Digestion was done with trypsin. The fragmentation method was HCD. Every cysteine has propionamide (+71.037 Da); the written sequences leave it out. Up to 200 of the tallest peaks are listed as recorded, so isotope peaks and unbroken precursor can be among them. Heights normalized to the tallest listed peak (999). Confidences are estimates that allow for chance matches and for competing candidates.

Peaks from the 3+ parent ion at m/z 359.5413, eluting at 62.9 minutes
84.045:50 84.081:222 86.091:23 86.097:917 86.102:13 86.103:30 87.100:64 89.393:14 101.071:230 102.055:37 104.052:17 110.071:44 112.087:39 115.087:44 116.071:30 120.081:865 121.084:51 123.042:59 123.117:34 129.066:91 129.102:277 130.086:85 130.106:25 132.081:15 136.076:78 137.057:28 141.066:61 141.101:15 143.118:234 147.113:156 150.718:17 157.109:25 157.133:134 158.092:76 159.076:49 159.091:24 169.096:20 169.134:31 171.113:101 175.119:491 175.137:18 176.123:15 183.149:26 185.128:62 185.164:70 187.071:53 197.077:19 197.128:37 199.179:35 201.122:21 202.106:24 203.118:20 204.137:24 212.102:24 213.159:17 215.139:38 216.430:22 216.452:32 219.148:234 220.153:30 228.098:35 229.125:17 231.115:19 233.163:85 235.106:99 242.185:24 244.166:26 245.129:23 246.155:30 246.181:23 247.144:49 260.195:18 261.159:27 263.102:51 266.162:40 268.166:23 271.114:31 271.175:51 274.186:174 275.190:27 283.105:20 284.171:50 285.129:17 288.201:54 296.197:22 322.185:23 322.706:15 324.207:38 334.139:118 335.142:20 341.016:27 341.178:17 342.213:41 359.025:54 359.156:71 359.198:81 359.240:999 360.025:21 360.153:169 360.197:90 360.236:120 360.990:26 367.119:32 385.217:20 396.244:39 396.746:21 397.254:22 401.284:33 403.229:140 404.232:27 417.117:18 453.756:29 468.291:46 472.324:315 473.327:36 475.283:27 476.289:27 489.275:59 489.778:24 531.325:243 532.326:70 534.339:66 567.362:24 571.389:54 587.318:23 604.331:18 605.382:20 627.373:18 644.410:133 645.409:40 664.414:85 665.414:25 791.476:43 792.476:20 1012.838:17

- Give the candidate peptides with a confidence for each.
  VADFLKEVR, probability 0.99

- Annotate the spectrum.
  immonium E-H2O: 84.045
immonium K-NH3: 84.081
immonium L/I: 86.097
immonium L/I 13C: 87.100
immonium E: 102.055
immonium R-NH3: 112.087
immonium F: 120.081
immonium F 13C: 121.084
a2: 143.118
y1-H2O: 157.109
y1-NH3: 158.092
AD-CO internal: 159.076
b2: 171.113
y1: 175.119
y1 13C: 176.123
AD internal: 187.071
FL-CO internal: 233.163
DF-CO internal: 235.106
LK internal: 242.185
FL internal: 261.159
DF internal: 263.102
y2: 274.186
y2 13C: 275.190
y5^2+: 322.706
ADF internal: 334.139
ADF internal 13C: 335.142
y3-H2O: 385.217
y6^2+: 396.244
y6^2+ 13C: 396.746
y3: 403.229
y3 13C: 404.232
y7^2+: 453.756
y8^2+: 489.275
y8^2+ 13C: 489.778
y4: 531.325
y4 13C: 532.326
y5: 644.410
y5 13C: 645.409
y6: 791.476
y6 13C: 792.476